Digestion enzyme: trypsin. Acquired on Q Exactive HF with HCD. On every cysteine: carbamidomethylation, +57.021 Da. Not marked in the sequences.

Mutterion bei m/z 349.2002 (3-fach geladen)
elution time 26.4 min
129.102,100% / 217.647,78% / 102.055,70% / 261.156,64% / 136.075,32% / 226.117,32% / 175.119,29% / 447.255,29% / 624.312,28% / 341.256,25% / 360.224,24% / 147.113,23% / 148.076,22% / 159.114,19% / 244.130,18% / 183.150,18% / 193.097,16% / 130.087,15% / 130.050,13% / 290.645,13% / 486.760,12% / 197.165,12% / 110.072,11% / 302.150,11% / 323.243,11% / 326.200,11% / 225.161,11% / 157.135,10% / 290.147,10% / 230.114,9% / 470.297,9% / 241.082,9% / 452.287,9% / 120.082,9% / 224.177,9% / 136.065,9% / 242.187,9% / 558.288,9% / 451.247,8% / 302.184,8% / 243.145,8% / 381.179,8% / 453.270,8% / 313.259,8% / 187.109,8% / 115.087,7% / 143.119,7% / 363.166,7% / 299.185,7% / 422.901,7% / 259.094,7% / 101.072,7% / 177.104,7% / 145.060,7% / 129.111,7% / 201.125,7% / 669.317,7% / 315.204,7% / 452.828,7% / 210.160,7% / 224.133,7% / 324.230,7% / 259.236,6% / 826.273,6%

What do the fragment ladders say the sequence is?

Precursor at m/z 349.2002 and 3+, hence neutral mass 1044.579 Da.

y ladder, starting at 19.018 for water plus a proton, read from the C-terminus:
y1 147.113: +128.095 = K
y2 261.156: +114.043 = N
y3 360.224: +99.068 = V
y4 447.255: +87.031 = S
Between the last y ion and the whole peptide (MH+): 598.33 = unidentified residues

b ladder, starting at 1.007 for a proton, read from the N-terminus:
b2 242.187: +241.180 = a gap, perhaps K + L/I
b3 341.256: +99.069 = V
b4 470.297: +129.041 = E

The complement of y 447.255 lies 129.04 from b 470.297: E

Combined: [gap 241.180]VEESVNK. These steps give only the mass of each gap.

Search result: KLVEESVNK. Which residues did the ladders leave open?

KL accounts for the 241.180 gap (calc. 241.179).
Total: 1044.582 Da calculated, 1044.579 Da from the precursor.

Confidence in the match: 0.99
Peak annotations:
102.055 imm E
129.102 y1-H2O
130.087 y1-NH3
147.113 y1
224.133 y4++
224.177 b2-H2O
225.161 b2-NH3
242.187 b2
243.145 y2-H2O
244.130 y2-NH3
261.156 y2
313.259 a3
323.243 b3-H2O
324.230 b3-NH3
341.256 b3
360.224 y3
447.255 y4
452.287 b4-H2O
453.270 b4-NH3
470.297 b4
558.288 y5-H2O